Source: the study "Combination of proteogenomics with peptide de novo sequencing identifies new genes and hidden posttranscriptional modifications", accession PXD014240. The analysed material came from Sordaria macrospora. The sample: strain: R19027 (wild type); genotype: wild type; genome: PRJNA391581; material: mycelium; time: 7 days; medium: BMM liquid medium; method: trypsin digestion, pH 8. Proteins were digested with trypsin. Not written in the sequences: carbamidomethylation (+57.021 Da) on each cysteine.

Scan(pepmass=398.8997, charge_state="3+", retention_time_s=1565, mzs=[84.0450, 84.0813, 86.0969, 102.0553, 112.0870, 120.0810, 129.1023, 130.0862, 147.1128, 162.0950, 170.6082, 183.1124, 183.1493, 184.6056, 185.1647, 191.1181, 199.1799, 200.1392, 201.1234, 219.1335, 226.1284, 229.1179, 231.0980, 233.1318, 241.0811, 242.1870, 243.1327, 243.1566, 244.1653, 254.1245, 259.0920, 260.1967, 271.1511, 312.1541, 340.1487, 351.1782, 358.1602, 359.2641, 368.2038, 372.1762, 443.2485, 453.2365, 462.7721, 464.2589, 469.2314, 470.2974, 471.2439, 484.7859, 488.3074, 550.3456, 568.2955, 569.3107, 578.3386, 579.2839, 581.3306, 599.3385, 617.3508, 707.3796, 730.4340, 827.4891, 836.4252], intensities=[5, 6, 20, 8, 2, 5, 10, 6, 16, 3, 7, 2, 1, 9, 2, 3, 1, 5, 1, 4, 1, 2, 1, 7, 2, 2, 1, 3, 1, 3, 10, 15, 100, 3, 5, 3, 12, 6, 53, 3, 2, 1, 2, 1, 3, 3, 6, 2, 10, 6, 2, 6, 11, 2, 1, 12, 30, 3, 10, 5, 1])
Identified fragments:
m/z 147.1128: y1 +K
m/z 260.1967: y2 +I
m/z 359.2641: y3 +V
m/z 488.3074: y4 +E
m/z 617.3508: y5 +E
m/z 730.4340: y6 +I
m/z 827.4891: y7 +P
m/z 462.7721: y8²⁺ +P
m/z 271.1511: b2 +RN
m/z 368.2038: b3 +P
m/z 184.6056: b3²⁺
m/z 233.1318: b4²⁺ +P
m/z 578.3386: b5 +I
m/z 707.3796: b6 +E
m/z 836.4252: b7 +E
m/z 129.1023: y1-H2O
m/z 130.0862: y1-NH3
m/z 242.1870: y2-H2O
m/z 470.2974: y4-H2O
m/z 599.3385: y5-H2O
m/z 254.1245: b2-NH3
m/z 351.1782: b3-NH3
m/z 243.1566: a2
m/z 550.3456: a5
m/z 201.1234: internal EV-CO
m/z 229.1179: internal EV
m/z 231.0980: internal EE-CO
m/z 241.0811: internal EE-H2O
m/z 243.1327: internal IE
m/z 259.0920: internal EE
m/z 340.1487: internal EEV-H2O
m/z 358.1602: internal EEV
m/z 372.1762: internal IEE
m/z 469.2314: internal PIEE
m/z 471.2439: internal IEEV
m/z 568.2955: internal PIEEV
m/z 84.0450: imm E-H2O
m/z 84.0813: imm K-NH3
m/z 86.0969: imm L/I
m/z 102.0553: imm E
m/z 112.0870: imm R-NH3
Matches: {"RNPPIEEVIK": "99%"}
Chemical formula: C53H91N15O16; Monoisotopic mass: 1193.6768 Da; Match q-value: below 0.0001; Organism: Sordaria macrospora; Termini: one end was not made by the enzyme